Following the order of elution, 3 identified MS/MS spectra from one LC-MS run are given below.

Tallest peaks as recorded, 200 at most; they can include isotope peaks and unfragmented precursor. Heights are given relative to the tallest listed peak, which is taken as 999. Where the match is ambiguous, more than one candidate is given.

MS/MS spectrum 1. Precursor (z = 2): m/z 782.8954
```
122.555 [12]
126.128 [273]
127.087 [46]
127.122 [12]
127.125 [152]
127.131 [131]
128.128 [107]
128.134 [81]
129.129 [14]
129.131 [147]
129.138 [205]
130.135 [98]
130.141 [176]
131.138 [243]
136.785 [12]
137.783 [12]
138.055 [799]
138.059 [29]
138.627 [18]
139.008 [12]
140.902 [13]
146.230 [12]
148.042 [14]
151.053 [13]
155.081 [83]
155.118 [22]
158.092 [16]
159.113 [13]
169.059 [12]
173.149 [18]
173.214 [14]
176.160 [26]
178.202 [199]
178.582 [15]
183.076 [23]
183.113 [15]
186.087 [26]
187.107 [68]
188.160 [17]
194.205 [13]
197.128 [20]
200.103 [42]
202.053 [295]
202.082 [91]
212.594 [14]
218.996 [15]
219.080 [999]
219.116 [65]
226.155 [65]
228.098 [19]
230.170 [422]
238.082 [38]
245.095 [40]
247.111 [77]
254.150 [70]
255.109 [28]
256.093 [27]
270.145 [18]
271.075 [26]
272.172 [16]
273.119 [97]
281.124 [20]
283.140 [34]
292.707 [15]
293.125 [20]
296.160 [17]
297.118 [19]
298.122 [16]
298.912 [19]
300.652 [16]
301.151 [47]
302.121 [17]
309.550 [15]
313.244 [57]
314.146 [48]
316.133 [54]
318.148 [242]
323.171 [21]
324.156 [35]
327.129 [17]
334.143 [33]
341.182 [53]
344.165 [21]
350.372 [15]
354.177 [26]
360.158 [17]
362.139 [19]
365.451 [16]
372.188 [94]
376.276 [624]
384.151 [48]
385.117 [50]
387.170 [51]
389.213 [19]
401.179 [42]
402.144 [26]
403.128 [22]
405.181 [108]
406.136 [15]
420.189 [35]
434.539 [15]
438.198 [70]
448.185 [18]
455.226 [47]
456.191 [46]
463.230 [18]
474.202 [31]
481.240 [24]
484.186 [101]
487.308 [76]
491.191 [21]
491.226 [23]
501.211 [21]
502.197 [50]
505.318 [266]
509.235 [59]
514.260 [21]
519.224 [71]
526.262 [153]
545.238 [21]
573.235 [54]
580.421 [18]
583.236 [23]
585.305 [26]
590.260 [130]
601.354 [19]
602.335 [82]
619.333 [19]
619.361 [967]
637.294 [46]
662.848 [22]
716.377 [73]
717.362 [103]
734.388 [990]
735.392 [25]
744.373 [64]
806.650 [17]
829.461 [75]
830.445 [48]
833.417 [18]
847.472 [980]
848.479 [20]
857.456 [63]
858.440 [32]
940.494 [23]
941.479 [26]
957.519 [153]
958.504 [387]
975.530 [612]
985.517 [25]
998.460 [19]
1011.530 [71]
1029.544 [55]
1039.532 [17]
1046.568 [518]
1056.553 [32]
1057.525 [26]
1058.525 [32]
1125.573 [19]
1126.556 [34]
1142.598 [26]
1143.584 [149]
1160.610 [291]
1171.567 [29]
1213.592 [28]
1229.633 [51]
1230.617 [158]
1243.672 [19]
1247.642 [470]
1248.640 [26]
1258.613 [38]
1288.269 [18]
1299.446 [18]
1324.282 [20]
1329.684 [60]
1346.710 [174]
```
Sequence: AM(+15.99)VSNAQLDNEK(+229.16)
Confidence: 99%
Chemical formula: C61[13C]4H110N17[15N]O24S
Stretches of unproven order: A1-M2
Annotation:
ion	m/z
tag reporter	126.128
tag reporter	127.122
tag reporter	127.125
tag reporter	127.131
tag reporter	128.128
tag reporter	128.134
tag reporter	129.129
tag reporter	129.131
tag reporter	129.138
tag reporter	130.135
tag reporter	130.141
tag reporter	131.138
b2-CH4SO	155.081
int. NA-CO	158.092
int. VS-CO	159.113
int. NA	186.087
int. VS	187.107
int. AQ	200.103
int. SN	202.082
b2	219.080
int. M(+15.99)V-CO	219.116
tag ion	230.170
int. M(+15.99)V	247.111
b3-CH4SO	254.150
int. SNA-H2O	255.109
int. SNA	273.119
int. VSN-H2O	283.140
int. VSN	301.151
int. NAQ	314.146
int. M(+15.99)VS-H2O	316.133
b3	318.148
int. M(+15.99)VS	334.143
b4-CH4SO	341.182
int. VSNA	372.188
y1	376.276
b4-H2O	387.170
int. SNAQ	401.179
b4	405.181
int. M(+15.99)VSN	448.185
b5-CH4SO	455.226
y2-H2O	487.308
a5	491.226
b5-H2O	501.211
b5-NH3	502.197
y2	505.318
b5	519.224
b6-CH4SO	526.262
b6-NH3	573.235
b6	590.260
y3-H2O	601.354
y3-NH3	602.335
y3	619.361
y4-H2O	716.377
y4-NH3	717.362
y4	734.388
y4 isotope	735.392
y5-H2O	829.461
y5-NH3	830.445
y5	847.472
y5 isotope	848.479
y6-H2O	957.519
y6-NH3	958.504
y6	975.530
y7-NH3	1029.544
y7	1046.568
y8-H2O	1142.598
y8-NH3	1143.584
y8	1160.610
y9-H2O	1229.633
y9-NH3	1230.617
y9	1247.642
y9 isotope	1248.640
y10-NH3	1329.684
y10	1346.710

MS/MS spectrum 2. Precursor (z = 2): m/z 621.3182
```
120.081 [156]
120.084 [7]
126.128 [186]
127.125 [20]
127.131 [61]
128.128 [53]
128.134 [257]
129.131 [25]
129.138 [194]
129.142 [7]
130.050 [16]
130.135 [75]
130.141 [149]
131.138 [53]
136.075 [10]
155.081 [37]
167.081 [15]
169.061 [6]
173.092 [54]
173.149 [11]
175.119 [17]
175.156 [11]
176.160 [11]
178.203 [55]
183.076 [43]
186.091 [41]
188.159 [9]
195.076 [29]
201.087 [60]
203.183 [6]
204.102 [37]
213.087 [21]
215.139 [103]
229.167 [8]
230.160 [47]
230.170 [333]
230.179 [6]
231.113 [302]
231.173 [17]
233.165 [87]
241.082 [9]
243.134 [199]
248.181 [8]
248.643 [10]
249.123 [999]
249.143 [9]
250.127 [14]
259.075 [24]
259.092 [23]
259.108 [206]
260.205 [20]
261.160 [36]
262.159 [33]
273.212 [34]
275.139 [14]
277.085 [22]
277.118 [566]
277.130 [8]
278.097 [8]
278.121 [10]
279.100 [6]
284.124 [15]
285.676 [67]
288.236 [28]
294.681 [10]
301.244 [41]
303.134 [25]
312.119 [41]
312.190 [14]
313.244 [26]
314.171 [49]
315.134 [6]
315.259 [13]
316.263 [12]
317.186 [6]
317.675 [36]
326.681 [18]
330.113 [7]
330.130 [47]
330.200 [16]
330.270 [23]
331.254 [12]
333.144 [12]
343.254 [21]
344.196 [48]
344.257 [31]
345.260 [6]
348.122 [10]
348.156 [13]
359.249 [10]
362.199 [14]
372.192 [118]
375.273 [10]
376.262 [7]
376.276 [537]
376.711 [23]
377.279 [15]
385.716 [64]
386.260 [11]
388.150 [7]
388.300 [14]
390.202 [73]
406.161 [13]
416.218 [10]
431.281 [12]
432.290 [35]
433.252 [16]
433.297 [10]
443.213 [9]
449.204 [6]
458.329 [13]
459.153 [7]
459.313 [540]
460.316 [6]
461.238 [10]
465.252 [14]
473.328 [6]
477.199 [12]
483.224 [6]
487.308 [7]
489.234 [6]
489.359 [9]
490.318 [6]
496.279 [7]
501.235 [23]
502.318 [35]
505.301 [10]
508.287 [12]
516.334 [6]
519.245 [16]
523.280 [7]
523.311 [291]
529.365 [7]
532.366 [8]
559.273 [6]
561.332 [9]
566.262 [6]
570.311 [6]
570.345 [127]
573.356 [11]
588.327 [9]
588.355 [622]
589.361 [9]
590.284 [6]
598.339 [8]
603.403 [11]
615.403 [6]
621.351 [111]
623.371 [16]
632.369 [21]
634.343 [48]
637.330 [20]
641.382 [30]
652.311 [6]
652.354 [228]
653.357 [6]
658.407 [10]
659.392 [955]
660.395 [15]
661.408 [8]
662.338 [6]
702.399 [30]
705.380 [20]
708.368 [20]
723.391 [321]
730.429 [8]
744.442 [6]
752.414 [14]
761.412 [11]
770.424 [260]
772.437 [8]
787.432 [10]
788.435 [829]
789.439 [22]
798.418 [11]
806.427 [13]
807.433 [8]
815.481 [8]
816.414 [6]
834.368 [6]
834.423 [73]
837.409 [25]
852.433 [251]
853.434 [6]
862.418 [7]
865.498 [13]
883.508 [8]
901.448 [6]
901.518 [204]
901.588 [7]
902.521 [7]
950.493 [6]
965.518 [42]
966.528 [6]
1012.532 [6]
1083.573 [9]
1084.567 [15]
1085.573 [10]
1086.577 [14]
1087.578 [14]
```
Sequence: EFIEAEM(+15.99)K(+229.16)
Confidence: 99%
Chemical formula: C52[13C]4H89N10[15N]O18S
Source protein: NAD(P) transhydrogenase, mitochondrial (Nnt, Q61941)
Stretches of unproven order: E1-F2
Annotation:
ion	m/z
imm. F	120.081
tag reporter	126.128
tag reporter	127.125
tag reporter	127.131
tag reporter	128.128
tag reporter	128.134
tag reporter	129.131
tag reporter	129.138
tag reporter	129.142
tag reporter	130.135
tag reporter	130.141
tag reporter	131.138
tag ion	230.170
tag ion isotope	231.173
a2	249.123
a2 isotope	250.127
b2-H2O	259.108
b2	277.118
b2 isotope	278.121
int. EAE-H2O	312.119
int. IEA	314.171
int. AEM(+15.99)-H2O	330.113
int. EAE	330.130
y4-CH4SO++	330.200
int. AEM(+15.99)	348.122
y1-NH3	359.249
y4++	362.199
b3-H2O	372.192
y1	376.276
y1 isotope	377.279
b3	390.202
int. IEAE	443.213
y2-CH4SO	459.313
y2-CH4SO isotope	460.316
int. FIEA	461.238
b4-H2O	501.235
y2-H2O	505.301
b4	519.245
y2	523.311
y3-CH4SO	588.355
y3-CH4SO isotope	589.361
b5	590.284
y3-H2O	634.343
y3	652.354
y3 isotope	653.357
y4-CH4SO	659.392
y4-CH4SO isotope	660.395
y4-H2O	705.380
y4	723.391
y5-CH4SO	788.435
y5-CH4SO isotope	789.439
y5-H2O	834.423
y5	852.433
y5 isotope	853.434
y6-CH4SO	901.518
y6-CH4SO isotope	902.521
y6	965.518
y6 isotope	966.528

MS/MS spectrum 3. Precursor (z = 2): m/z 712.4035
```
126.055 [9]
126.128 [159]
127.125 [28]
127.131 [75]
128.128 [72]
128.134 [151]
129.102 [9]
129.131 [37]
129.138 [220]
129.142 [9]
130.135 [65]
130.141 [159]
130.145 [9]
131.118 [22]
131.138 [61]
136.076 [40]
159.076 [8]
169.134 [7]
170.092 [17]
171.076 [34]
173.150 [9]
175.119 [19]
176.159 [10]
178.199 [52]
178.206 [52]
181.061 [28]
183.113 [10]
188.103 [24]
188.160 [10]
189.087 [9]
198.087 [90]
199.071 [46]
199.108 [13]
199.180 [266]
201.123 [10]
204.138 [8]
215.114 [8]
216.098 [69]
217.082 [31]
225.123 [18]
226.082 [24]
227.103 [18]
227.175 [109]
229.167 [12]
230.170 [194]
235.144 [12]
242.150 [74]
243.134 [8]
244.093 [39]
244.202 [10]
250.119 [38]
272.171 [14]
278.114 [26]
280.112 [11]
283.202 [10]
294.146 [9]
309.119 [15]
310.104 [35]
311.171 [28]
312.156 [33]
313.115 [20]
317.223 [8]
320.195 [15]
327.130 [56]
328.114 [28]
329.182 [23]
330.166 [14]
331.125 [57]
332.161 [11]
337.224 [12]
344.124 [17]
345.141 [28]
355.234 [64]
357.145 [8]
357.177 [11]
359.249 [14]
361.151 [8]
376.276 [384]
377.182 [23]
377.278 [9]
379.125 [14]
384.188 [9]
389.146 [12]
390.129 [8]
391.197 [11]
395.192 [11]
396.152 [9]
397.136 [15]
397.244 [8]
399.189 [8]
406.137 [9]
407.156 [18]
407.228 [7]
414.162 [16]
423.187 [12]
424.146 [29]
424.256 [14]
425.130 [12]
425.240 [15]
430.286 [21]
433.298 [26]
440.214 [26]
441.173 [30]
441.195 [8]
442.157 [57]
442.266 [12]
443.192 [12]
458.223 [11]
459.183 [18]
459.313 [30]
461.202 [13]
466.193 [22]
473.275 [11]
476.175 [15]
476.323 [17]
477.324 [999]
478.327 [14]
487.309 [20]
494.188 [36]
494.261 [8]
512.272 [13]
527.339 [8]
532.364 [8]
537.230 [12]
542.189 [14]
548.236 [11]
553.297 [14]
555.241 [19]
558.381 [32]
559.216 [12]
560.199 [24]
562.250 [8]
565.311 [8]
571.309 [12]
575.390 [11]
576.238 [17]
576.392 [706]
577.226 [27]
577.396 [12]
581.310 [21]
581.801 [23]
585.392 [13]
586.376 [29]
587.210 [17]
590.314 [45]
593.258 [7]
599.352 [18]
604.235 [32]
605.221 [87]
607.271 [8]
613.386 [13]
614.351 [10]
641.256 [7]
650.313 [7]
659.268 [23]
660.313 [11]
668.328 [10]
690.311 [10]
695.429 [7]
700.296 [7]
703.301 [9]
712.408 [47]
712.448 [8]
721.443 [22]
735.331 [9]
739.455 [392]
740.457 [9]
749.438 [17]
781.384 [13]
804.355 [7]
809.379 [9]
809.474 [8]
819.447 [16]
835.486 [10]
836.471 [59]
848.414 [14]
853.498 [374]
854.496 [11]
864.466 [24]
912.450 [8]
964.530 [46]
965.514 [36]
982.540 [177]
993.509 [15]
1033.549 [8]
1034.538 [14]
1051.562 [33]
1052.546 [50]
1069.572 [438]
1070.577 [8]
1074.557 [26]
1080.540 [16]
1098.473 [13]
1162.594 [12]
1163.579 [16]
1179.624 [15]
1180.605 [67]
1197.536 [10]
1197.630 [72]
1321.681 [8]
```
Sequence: LLQSENYVTK(+229.16)
Confidence: 99%
Chemical formula: C61[13C]4H107N14[15N]O20
Source protein: Calcium-binding protein 39-like (Cab39l, Q9DB16)
Stretches of unproven order: none
Annotation:
ion	m/z
tag reporter	126.128
tag reporter	127.125
tag reporter	127.131
tag reporter	128.128
tag reporter	128.134
tag reporter	129.131
tag reporter	129.138
tag reporter	129.142
tag reporter	130.135
tag reporter	130.141
tag reporter	130.145
tag reporter	131.138
imm. Y	136.076
int. VT-H2O	183.113
int. QS-CO	188.103
int. SE-CO	189.087
int. QS-H2O	198.087
int. SE-H2O	199.071
a2	199.180
int. VT	201.123
int. QS	216.098
int. SE	217.082
int. EN-H2O	226.082
b2	227.175
tag ion	230.170
int. LQ	242.150
int. EN	244.093
int. NY-CO	250.119
int. NY	278.114
int. LQS-H2O	311.171
int. SEN-H2O	313.115
int. QSE-H2O	327.130
int. LQS	329.182
int. SEN	331.125
b3-H2O	337.224
int. QSE	345.141
b3	355.234
y1-NH3	359.249
y1	376.276
int. NYV	377.182
y1 isotope	377.278
int. ENY-H2O	389.146
int. ENY	407.156
b4-H2O	424.256
b4-NH3	425.240
b4	442.266
int. LQSE	458.223
int. QSEN	459.183
y2-H2O	459.313
y2	477.324
y2 isotope	478.327
int. SENY	494.188
b5-H2O	553.297
y3-H2O	558.381
b5	571.309
y3	576.392
y3 isotope	577.396
y8-H2O++	590.314
b6-NH3	668.328
precursor++	712.408
y4-H2O	721.443
y4	739.455
y4 isotope	740.457
y5-H2O	835.486
y5-NH3	836.471
b7	848.414
y5	853.498
y5 isotope	854.496
y6-H2O	964.530
y6-NH3	965.514
y6	982.540
y7-H2O	1051.562
y7-NH3	1052.546
y7	1069.572
y7 isotope	1070.577
y8-H2O	1179.624
y8-NH3	1180.605
y8	1197.630

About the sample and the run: Sample: Mus musculus. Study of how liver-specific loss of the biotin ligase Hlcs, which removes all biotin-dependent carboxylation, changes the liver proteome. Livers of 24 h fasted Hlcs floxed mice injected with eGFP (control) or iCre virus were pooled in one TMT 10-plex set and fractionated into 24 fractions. Sample conditions: run type: fraction series; material: liver; genotype: Hlcs floxed; time: 24 h fasted; tmt mix: eGFP-injected control and iCre-injected Hlcs liver knockout; fraction: 14. Cleaved with trypsin. Recorded with HCD fragmentation (instrument: Orbitrap Fusion Lumos).